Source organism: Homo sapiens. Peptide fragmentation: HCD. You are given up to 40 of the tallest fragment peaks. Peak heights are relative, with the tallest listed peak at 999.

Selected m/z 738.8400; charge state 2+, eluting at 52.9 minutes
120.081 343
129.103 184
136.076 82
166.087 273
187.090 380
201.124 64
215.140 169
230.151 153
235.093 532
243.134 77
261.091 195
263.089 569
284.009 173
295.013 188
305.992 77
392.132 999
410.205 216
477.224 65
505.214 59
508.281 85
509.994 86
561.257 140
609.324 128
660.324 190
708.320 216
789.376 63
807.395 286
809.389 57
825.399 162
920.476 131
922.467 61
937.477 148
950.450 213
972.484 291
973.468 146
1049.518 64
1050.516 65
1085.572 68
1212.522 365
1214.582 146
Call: MMEIFSETKDVF
Conf.: 0.99
Modified residues: none | Elemental formula: C66H101N13O21S2 | Calculated monoisotopic mass: 1475.6676 Da | Error: -1.5 ppm | Explained intensity: 63% | Bond coverage: 8 of 11 | Protein: Meiotic nuclear division protein 1 homolog (MND1, Q9BWT6) | Residues: 16-27 | Species: Homo sapiens | Order not fixed by the main ion series: S6-E7, K9-D10
Identified fragments:
* 120.081 = Imm-F
* 166.087 = y1
* 215.140 = internal EI-CO
* 230.151 = internal TK
* 235.093 = a2
* 243.134 = internal EI
* 261.091 = internal ME
* 263.089 = b2
* 392.132 = b3
* 477.224 = a4
* 505.214 = b4
* 508.281 = y4
* 609.324 = y5
* 807.395 = y7-H2O
* 825.399 = y7
* 972.484 = y8
* 1085.572 = y9
* 1212.522 = b10
* 1214.582 = y10